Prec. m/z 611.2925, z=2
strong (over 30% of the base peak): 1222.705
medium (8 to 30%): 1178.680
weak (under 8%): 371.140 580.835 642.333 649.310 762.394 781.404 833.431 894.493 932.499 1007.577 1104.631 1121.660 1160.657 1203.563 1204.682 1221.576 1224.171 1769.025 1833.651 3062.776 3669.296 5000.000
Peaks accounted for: 371.140 b3-H2O | 649.310 y5 | 762.394 y6 | 833.431 y7 | 932.499 y8 | 1221.576 precursor
Assignment: EC[Carbamidomethyl]VAIAC[Carbamidomethyl]DKR
Reliability: high
Alternatives: none found
Molecular formula: C48H84N16O17S2
Calculated mass: 1220.5642 Da
Error: +5.1 ppm
Bond coverage: 4 of 9
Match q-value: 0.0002
Neutral mass: 1220.570 Da

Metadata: This sample is of Adineta vaga origin. Conditions of this sample: material: whole animal soluble protein extract. The enzyme used for digestion was trypsin. Instrument: timsTOF Pro.